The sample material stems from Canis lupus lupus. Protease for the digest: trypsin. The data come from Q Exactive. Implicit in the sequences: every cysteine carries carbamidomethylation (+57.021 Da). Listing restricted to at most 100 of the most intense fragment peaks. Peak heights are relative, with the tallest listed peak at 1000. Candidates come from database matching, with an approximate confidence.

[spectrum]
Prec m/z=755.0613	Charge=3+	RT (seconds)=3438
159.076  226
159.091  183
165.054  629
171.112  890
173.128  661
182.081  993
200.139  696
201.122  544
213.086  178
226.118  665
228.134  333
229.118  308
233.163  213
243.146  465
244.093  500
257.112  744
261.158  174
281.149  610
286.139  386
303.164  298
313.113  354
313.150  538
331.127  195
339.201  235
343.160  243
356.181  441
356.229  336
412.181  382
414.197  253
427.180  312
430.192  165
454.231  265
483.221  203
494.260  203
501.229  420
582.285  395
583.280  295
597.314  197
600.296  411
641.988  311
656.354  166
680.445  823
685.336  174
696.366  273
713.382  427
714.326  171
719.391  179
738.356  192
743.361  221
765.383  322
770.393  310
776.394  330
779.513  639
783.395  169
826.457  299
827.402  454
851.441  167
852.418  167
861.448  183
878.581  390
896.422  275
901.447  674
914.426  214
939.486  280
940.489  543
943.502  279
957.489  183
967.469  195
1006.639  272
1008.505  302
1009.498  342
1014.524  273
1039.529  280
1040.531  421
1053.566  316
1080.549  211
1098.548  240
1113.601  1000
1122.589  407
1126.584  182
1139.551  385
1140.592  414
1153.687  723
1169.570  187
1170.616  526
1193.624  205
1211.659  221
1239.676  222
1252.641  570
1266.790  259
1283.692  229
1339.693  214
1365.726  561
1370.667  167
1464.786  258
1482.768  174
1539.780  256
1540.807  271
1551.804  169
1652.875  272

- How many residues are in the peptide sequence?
  21 amino acid residues.

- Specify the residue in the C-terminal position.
  Y, tyrosine.

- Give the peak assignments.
  b2 171.112
y1 182.081
y2 281.149
b3 286.139
internal-DQS-H2O 313.113
internal-DQS 331.127
internal-VDQ 343.160
b4 414.197
internal-PEAE 427.180
internal-VDQS 430.192
b5-H2O 483.221
b5 501.229
b6-H2O 582.285
b11-NH3^2+ 597.314
b6 600.296
b7 713.382
b14^2+ 770.393
b8 826.457
b16-H2O^2+ 861.448
b9-H2O 939.486
b10 1113.601
b11-NH3 1193.624
b12 1339.693
b14 1539.780
b15 1652.875

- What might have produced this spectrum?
    AVDQSVLLMRPEAELSAATVY - very strong, 99%

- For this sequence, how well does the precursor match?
  The m/z calculates to 755.0595, so the error is +2.4 ppm.